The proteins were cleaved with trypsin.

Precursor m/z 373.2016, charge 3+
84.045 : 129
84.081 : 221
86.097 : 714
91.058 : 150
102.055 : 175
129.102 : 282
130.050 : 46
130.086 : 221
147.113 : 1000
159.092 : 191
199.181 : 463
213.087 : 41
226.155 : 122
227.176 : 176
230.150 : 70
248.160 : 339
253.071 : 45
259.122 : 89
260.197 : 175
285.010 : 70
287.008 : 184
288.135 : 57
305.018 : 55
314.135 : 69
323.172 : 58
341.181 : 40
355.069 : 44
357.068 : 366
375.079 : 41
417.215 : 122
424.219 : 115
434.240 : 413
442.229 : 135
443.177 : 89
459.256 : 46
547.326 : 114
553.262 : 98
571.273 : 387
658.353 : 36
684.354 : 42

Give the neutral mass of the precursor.
Subtract 1.00728 from the m/z and multiply the result by 3: 1116.583 Da.

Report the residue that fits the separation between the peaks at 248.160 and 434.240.
It works out to 186.080, which fits tryptophan (W) (residue mass 186.079).

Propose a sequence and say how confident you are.
KPDTEIWTK
Probability correct: 0.99

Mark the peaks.
147.113 (y1+), 86.097 (L/I immonium), 434.240 (y3+), 571.273 (b5+), 248.160 (y2+), 129.102 (y1-H2O+), 130.086 (y1-NH3+), 84.081 (K-NH3 immonium), 159.092 (W immonium), 102.055 (E immonium), 442.229 (b4+), 84.045 (E-H2O immonium), 417.215 (y3-NH3+), 226.155 (b2+), 424.219 (b4-H2O+), 547.326 (y4+), 553.262 (b5-H2O+), 443.177 (PDTE internal), 230.150 (y2-H2O+), 314.135 (PDT internal), 323.172 (b3-H2O+), 288.135 (WT internal), 684.354 (b6+), 213.087 (PD internal), 341.181 (b3+), 658.353 (y5-H2O+)

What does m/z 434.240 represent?
m/z 434.240 corresponds to y3+, i.e. the last 3 residues (WTK), charge 1+.

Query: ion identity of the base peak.
The peak at m/z 147.113 belongs to y1+, i.e. the last residue (K), charge 1+.

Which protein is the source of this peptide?
CENP-V/GFA domain-containing protein (SMACR_06573, A0A8S8ZSD7), residues 110 to 118.

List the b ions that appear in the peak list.
b2, b3, b4, b5 and b6.